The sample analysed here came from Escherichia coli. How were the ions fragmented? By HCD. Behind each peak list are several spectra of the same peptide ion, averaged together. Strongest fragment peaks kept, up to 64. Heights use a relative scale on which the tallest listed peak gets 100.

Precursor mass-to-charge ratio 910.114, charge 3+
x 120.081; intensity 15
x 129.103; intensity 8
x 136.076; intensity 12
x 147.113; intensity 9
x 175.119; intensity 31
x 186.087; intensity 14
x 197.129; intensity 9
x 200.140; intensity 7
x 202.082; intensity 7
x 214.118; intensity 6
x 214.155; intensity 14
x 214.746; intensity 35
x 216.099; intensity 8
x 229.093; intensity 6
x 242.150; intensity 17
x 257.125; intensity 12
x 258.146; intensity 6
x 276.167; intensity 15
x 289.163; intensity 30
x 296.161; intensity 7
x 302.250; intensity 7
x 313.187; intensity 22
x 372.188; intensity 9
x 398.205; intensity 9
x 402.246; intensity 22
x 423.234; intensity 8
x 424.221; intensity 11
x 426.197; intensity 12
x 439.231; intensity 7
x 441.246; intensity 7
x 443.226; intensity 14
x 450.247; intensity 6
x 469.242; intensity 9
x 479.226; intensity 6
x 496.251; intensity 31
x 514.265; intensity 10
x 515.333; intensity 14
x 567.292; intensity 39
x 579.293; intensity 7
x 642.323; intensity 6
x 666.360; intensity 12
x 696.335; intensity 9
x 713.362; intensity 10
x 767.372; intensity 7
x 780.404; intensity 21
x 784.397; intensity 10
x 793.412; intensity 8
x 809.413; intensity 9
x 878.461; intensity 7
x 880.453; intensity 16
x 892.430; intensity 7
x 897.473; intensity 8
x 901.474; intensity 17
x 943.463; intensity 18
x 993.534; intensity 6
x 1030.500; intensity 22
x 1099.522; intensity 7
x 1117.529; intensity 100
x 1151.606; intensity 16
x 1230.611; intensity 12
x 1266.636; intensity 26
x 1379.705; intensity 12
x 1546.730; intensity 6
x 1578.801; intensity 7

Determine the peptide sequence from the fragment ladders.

The precursor ion at m/z 910.114 carries charge 3+, so its neutral mass is 2727.320 Da.

We read the y series from the C-terminus, starting from water plus a proton (19.018):
y1 175.119: +156.101 = R
y2 276.167: +101.048 = T
y3 439.231: +163.064 = Y
y4 496.251: +57.020 = G
y5 567.292: +71.041 = A
y6 666.360: +99.068 = V
y7 780.404: +114.044 = N
y8 943.463: +163.059 = Y
y9 1030.500: +87.037 = S
y10 1117.529: +87.029 = S
y11 1230.611: +113.082 = L/I
Subtracting the last y ion from MH+: 1497.72 = unidentified residues

b fragments, read from the N-terminus, starting with one proton (1.007):
b? 258.146: +257.139 = a gap (could be E + K, or R + T, in either order)
b? 372.188: +114.042 = N
b? 443.226: +71.038 = A
b? 514.265: +71.039 = A
b? 642.323: +128.058 = Q
b? 713.362: +71.039 = A
b? 784.397: +71.035 = A
b? 897.473: +113.076 = L/I

Across the two ladders, b 897.473 to the complement of y 1230.611: 601.25 = unidentified residues

What the steps support is [257.139 Da]NAAQAAL[601.25 Da]LSSYNVAGYTR; they leave the rest open. L stands for leucine or isoleucine, which have the same mass.

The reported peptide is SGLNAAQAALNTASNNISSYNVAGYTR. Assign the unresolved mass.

The gap of 257.139 is SGL, calculated 257.138.
The gap of 601.25 is NTASNN, calculated 601.246.
Total: 2727.321 Da calculated, 2727.320 Da from the precursor.

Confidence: 99%
Peak labels: 136.076 (Imm-Y); 175.119 (y1); 186.087 (int(NA)); 202.082 (int(SN)); 214.118 (int(NV)); 216.099 (int(NT)); 229.093 (int(NN)); 257.125 (int(NAA)); 258.146 (b3); 276.167 (y2); 372.188 (b4); 426.197 (b5-NH3); 439.231 (y3); 443.226 (b5); 479.226 (y4-NH3); 496.251 (y4); 514.265 (b6); 567.292 (y5); 642.323 (b7); 666.360 (y6); 696.335 (b8-NH3); 713.362 (b8); 767.372 (b9-NH3); 780.404 (y7); 784.397 (b9); 880.453 (b10-NH3); 897.473 (b10); 943.463 (y8); 1030.500 (y9); 1099.522 (y10-H2O); 1117.529 (y10); 1230.611 (y11)